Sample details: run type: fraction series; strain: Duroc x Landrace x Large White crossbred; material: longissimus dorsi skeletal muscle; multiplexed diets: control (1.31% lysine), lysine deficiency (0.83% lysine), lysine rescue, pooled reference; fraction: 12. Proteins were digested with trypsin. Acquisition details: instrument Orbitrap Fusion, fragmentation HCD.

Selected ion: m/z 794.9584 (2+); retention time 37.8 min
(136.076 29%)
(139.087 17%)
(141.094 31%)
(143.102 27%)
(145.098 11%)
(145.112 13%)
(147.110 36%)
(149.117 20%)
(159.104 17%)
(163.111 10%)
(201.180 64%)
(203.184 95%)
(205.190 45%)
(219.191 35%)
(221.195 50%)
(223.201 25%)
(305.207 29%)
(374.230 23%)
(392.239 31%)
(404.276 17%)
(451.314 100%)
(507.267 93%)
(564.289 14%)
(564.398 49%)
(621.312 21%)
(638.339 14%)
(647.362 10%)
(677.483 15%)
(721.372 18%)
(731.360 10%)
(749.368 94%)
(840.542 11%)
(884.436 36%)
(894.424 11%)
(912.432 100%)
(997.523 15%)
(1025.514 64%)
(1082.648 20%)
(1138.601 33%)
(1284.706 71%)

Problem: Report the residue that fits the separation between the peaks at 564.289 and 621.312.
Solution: That is a gap of 57.023, so it matches glycine (G) (residue mass 57.021).

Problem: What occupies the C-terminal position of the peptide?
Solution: Lysine (K).

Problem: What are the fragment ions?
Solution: 451.31: y1, 564.40: y2, 677.48: y3, 840.54: y4, 1082.65: y7, 392.24: b1, 507.27: b2, 564.29: b3, 621.31: b4, 749.37: b5, 912.43: b6, 1025.51: b7, 1138.60: b8, 731.36: b5-18, 894.42: b6-18, 721.37: a5, 884.44: a6, 997.52: a7, 136.08: imm Y

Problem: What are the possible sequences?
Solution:
1. [iTRAQ8plex]-SDGGQYILK[iTRAQ8plex] - 0.99

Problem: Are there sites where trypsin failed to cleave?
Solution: The peptide contains none.

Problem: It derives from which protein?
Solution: Titin (A0A480SN35), residues 19549 to 19557 (other genes whose proteins hold it: 19).